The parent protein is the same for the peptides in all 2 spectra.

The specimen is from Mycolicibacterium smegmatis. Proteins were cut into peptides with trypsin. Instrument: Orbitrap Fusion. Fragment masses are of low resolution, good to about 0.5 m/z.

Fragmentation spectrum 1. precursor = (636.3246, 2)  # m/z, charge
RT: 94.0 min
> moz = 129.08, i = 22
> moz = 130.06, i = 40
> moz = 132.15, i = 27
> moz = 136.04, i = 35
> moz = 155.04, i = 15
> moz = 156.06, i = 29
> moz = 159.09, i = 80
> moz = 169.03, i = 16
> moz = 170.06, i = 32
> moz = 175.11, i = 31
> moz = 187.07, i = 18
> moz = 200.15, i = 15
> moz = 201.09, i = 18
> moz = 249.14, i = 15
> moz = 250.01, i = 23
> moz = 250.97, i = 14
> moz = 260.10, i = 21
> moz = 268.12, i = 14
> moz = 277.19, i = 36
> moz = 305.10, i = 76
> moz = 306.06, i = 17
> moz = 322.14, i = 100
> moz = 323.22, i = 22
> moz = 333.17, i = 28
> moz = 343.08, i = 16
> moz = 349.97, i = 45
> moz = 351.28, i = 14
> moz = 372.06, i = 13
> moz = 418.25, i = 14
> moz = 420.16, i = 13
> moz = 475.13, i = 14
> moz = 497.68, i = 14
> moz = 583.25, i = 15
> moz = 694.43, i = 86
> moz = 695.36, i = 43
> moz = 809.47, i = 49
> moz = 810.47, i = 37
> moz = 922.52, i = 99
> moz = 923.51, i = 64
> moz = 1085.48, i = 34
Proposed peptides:
  WYLDGTLTFR (99%)
Ion assignments: imm. Y 136.04, y_1 175.11, y_2 or a_2 322.14, b_2-NH3 333.17, y_6 694.43, y_6 iso1 695.36, y_7 809.47, y_8 922.52, y_8 iso1 923.51, y_9 1085.48

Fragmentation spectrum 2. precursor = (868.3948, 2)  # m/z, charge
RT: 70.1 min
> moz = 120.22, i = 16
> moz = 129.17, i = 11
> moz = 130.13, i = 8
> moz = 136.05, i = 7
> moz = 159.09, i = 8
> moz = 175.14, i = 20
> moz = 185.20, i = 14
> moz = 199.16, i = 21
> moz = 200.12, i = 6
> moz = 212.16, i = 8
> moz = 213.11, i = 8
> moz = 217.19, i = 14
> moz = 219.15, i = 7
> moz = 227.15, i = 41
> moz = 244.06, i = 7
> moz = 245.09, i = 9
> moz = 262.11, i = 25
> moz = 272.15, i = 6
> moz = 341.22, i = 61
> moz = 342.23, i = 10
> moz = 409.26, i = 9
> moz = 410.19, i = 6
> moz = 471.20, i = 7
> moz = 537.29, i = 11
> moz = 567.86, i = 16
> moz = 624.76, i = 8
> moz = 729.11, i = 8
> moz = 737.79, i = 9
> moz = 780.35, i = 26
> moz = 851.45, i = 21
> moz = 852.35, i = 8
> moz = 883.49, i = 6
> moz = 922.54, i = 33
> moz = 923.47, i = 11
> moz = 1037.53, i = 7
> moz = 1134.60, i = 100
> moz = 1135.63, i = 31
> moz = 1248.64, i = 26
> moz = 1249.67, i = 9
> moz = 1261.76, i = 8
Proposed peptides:
  FNPENPDAAGWQSFR (99%)
Ion assignments: imm. W 159.09, y_1 175.14, b_2-H2O 244.06, b_2-NH3 245.09, b_2 262.11, b_3-H2O 341.22, y_3 409.26, b_4-NH3 471.20, y_4 537.29, y_10++ 567.86, y_11++ 624.76, y_13-H2O++ 729.11, y_13++ 737.79, y_6 780.35, y_7 851.45, y_7 iso1 852.35, y_8 922.54, y_8 iso1 923.47, y_9 1037.53, y_10 1134.60, y_10 iso1 1135.63, y_11 1248.64, y_11 iso1 1249.67

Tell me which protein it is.
succinate dehydrogenase (sdhB, I7G4J1).

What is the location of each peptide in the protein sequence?
FNPENPDAAGWQSFR (33-47), WYLDGTLTFR (65-74).

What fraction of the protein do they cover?
25 of the 261 residues, or 10%.